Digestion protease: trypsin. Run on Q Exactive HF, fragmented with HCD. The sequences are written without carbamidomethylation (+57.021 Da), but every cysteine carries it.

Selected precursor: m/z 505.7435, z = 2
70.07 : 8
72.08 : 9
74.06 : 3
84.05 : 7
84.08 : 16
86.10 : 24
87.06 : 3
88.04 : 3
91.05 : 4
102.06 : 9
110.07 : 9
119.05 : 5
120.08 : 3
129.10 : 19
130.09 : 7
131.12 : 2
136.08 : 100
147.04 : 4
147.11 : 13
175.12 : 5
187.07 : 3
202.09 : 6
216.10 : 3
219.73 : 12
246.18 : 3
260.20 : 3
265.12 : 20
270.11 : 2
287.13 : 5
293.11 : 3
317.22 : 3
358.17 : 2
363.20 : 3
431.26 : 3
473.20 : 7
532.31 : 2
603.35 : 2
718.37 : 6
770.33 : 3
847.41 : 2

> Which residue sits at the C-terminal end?
Lysine (K).

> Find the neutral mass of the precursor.
The m/z less the proton mass (1.00728), all multiplied by 2, is 1009.472 Da.

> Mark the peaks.
y1 +K at 147.11, y2 +V at 246.18, y3 +A at 317.22, y4 +N at 431.26, y5 +T at 532.31, y6 +A at 603.35, y7 +D at 718.37, y8 +E at 847.41, b2 +YE at 293.11, y1-18 at 129.10, y1-17 at 130.09, a2 at 265.12, int. DA at 187.07, int. TN at 216.10, int. ATN at 287.13, int. ATNA at 358.17, imm. V at 72.08, imm. T at 74.06, imm. E-18 at 84.05, imm. K-17 at 84.08, imm. N at 87.06, imm. D at 88.04, imm. E at 102.06, imm. Y at 136.08

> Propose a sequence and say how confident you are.
YEDATNAVK
Reliability: 0.99

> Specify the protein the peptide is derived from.
60 kDa chaperonin (PF3D7_1232100, Q8I0V3), residues 472 to 480.

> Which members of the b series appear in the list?
b2.

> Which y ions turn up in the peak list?
y1, y2, y3, y4, y5, y6, y7 and y8.